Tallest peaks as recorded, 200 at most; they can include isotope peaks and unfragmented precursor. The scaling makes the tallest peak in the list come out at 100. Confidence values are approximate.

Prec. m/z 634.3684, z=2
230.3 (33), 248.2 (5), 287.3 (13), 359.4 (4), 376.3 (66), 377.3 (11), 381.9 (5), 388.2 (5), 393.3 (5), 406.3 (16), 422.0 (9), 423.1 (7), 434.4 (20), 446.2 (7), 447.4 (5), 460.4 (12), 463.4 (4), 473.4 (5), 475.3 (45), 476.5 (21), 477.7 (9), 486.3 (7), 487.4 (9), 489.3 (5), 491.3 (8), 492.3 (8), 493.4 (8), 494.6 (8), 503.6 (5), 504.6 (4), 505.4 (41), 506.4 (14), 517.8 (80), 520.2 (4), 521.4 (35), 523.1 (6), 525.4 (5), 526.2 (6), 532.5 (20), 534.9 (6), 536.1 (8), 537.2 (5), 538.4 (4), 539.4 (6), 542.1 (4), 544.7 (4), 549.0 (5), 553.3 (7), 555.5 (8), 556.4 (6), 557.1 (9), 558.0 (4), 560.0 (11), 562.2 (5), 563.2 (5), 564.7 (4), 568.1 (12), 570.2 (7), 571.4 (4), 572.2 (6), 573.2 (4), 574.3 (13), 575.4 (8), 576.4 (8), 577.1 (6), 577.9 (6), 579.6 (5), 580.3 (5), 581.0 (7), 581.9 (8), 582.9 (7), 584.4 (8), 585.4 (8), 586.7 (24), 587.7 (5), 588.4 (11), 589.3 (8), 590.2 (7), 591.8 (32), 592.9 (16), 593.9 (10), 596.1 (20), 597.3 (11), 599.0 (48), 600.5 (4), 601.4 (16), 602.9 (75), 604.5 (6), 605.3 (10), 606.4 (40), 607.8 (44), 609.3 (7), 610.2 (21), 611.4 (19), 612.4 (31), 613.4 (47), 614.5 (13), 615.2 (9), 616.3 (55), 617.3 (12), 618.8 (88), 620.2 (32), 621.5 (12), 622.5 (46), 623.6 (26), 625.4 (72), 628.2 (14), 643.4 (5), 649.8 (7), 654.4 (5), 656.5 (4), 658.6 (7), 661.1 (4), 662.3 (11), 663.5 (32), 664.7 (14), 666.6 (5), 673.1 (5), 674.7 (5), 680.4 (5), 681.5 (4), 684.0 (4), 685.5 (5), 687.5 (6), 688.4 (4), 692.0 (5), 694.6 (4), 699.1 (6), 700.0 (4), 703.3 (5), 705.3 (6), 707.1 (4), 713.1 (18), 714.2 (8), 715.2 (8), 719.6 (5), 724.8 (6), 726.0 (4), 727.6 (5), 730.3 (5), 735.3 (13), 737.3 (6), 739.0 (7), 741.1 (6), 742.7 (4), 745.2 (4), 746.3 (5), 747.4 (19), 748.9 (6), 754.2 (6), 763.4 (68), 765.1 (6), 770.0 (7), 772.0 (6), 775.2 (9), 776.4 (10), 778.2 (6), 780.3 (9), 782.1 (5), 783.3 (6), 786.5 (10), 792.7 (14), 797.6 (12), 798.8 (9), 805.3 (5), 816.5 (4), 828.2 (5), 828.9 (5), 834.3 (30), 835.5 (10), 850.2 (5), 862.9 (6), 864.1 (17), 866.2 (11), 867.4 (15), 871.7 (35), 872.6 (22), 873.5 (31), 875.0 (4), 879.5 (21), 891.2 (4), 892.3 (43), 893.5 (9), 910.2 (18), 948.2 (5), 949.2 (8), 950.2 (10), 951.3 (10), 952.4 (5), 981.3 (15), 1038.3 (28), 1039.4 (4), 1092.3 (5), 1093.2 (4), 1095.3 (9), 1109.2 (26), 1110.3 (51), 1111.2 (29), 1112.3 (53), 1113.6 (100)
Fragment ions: 376.3 y1 +K[TMT6plex] | 505.4 y2 +E | 747.4 y4 +LE | 834.3 y5 +S | 981.3 y6 +F | 287.3 b1 +[TMT6plex]-G | 434.4 b2 +F | 521.4 b3 +S | 763.4 b5 +LE | 892.3 b6 +E | 406.3 a2 | 616.3 b4-H2O or y3-H2O | 625.4 parent-H2O++ | 377.3 y1 iso1 | 506.4 y2 iso1 | 835.5 y5 iso1 | 893.5 b6 iso1
Candidates:
  [TMT6plex]-GFSLEEK[TMT6plex] [90%]
Mods: a TMT 6/10/11-plex tag on the N-terminus and a TMT 6/10/11-plex tag on K7
Molecular formula: C52[13C]8H96N10[15N]2O17
Theoretical neutral mass: 1266.7225 Da
Precursor error: -0.2 ppm
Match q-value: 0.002
Protein match: Lysine-specific demethylase 2B (KDM2B, Q8NHM5)
Protein positions: 67-73
Organism: Homo sapiens
Precursor neutral mass: 1266.722 Da

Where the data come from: The sample originates from Homo sapiens. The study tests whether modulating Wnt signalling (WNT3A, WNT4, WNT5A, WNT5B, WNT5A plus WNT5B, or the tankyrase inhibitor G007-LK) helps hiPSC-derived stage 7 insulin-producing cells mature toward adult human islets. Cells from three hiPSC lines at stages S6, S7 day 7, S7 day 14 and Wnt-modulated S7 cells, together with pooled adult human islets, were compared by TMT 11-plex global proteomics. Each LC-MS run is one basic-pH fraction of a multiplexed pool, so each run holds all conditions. Conditions of this sample: run type: fraction series; material: hiPSC-derived pancreatic endocrine cells and adult pancreatic islets (mixed in TMT pool); extract: basic pH reversed-phase peptide fraction. Proteins were subjected to digestion with trypsin. Fragmentation by CID; spectra measured on Orbitrap Fusion. Expect fragment mass errors of up to 0.5 m/z.